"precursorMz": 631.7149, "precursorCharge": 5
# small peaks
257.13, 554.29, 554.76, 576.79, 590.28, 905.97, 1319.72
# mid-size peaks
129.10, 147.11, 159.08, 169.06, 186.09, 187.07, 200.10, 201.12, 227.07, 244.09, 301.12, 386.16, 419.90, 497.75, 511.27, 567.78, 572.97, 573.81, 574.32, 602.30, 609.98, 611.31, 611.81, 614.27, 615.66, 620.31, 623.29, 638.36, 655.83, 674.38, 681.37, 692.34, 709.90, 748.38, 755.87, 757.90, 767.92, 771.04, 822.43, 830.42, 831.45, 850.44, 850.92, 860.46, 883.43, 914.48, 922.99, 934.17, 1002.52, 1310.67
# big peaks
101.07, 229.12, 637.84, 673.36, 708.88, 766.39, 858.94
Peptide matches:
- LDQGNLHTSVSSAQGQDAAQSEEKRGITAR | fairly high, 90%
Modified residues: none
Molecular formula: C127H212N44O50
Monoisotopic mass: 3153.5399 Da
Precursor error: -0.6 ppm
Bond coverage: 11 of 29
Protein: Cornulin (CRNN, Q9UBG3)
Position in protein: 455-484
Precursor neutral mass: 3153.538 Da
Peak assignments: immonium Q (101.07); int. SA (159.08); int. QG (186.09); int. DA (187.07); int. AQ (200.10); a2+ (201.12); b2+ (229.12); int. DQ (244.09); int. AQG (257.13); int. DQG (301.12); y14+++ (511.27); b11-H2O++ (567.78); y10++ (573.81); b11++ (576.79); b12-H2O++ (611.31); b12-H2O++ isotope (611.81); y17+++ (615.66); y11++ (637.84); b13++ (655.83); y12++ (673.36); y13++ (708.88); y14++ (766.39); y15++ (830.42); y16++ (858.94); y26+++ (914.48)

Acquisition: Material from Homo sapiens was analysed. Proteins were digested with trypsin. Acquired with HCD fragmentation.